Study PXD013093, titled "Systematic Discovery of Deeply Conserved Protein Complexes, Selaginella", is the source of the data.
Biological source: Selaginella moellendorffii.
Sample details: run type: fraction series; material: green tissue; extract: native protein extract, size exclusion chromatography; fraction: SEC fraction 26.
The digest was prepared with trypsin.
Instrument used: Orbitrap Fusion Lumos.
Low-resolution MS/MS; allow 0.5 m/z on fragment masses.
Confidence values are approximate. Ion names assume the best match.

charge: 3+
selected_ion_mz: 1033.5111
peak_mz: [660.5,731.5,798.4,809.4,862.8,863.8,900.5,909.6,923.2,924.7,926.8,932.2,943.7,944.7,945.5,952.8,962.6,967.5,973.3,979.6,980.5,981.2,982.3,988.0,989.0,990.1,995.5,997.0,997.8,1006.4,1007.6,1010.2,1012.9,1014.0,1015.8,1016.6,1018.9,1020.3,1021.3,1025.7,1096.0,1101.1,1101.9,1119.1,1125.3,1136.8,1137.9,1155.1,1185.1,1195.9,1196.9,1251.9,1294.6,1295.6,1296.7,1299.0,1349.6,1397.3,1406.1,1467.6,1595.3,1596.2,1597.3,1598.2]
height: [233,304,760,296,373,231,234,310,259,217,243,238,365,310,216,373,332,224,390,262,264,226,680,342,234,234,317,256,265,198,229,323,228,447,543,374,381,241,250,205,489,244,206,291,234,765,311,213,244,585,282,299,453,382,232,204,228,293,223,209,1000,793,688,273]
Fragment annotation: 1136.8 b11, 982.3 y17²⁺, 1195.9 y10, 1096.0 y20²⁺, 952.8 b18²⁺, 862.8 y7, 943.7 b18-H2O²⁺, 1137.9 b11 isotope, 909.6 b8, 731.5 y6, 1251.9 b12, 1196.9 y10 isotope, 660.5 y5, 863.8 y7 isotope, 1007.6 y8-H2O, 1349.6 b25²⁺, 981.2 b19²⁺, 1406.1 b26²⁺, 924.7 y16²⁺, 1025.7 y8
Likeliest peptide: LSPFSDYVGAVDSNPLQLGLYMAEELNR
Probability correct: 90%
Modified residues: none
Chemical formula: C138H212N34O45S
Theoretical neutral mass: 3097.5067 Da
Mass error: +1.6 ppm
Share of listed intensity explained: 32%
Backbone bonds with an ion: 11 of 27
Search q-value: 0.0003
Order not shown by the fragments: L1-V8, G9-V11, S13-L18, N27-R28